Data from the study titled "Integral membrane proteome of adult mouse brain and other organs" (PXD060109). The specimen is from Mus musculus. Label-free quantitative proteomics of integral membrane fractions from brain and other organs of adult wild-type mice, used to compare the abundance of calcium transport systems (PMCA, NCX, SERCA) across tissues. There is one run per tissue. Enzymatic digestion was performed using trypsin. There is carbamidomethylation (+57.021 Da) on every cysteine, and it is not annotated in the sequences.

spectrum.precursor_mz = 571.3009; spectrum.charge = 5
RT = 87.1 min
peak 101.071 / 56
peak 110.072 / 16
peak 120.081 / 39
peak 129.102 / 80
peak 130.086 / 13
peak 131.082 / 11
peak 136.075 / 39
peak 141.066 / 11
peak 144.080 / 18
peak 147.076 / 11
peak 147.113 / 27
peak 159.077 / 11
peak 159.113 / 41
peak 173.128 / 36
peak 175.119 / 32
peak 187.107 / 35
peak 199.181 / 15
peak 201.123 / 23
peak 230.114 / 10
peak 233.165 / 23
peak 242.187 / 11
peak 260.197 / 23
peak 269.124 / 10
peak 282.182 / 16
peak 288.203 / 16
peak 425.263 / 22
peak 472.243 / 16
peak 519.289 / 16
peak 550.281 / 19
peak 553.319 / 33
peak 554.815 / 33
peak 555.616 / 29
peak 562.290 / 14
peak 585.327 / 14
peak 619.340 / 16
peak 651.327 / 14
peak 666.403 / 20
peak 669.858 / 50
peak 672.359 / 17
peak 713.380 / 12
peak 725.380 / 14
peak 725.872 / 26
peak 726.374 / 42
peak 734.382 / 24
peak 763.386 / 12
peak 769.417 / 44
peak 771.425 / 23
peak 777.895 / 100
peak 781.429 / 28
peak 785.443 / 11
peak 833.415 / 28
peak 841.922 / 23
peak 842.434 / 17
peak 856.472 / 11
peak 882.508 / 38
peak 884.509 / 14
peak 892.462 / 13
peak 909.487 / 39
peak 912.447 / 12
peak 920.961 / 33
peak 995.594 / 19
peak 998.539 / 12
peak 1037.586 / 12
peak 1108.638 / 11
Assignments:
101.071	immonium Q
110.072	immonium H
131.082	internal-GT-CO
141.066	internal-GT-H2O
159.077	internal-GT
159.113	a(2)
173.128	internal-SL-CO
175.119	y(1)
187.107	b(2)
201.123	internal-SL
230.114	internal-TQ
242.187	internal-LK
282.182	b(3)-H2O
288.203	y(2)
425.263	y(3)
472.243	internal-LKDD
519.289	y(8)^2
553.319	y(4)
554.815	y(9)^2
619.340	y(10)^2
666.403	y(5)
669.858	y(11)^2
725.380	y(12)-H2O^2
725.872	y(12)-NH3^2
726.374	y(12)-NH3^2 iso1
734.382	y(12)^2
771.425	b(7)
777.895	y(13)^2
781.429	y(6)
833.415	y(14)-NH3^2
841.922	y(14)^2
884.509	b(8)
892.462	y(15)^2
909.487	y(7)
912.447	y(16)-NH3^2
920.961	y(16)^2
1037.586	y(8)
1108.638	y(9)
Assignment: VSLLKDDLQGTQSETEAKQDIQHLR [confident]
Modified residues: none
Precursor mass error: +0.2 ppm
Share of listed intensity explained: 63%
Cleavages seen: 19 of 24
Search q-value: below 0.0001
Protein match: Sarcolemmal membrane-associated protein (Slmap, Q3URD3)
Taxon: Mus musculus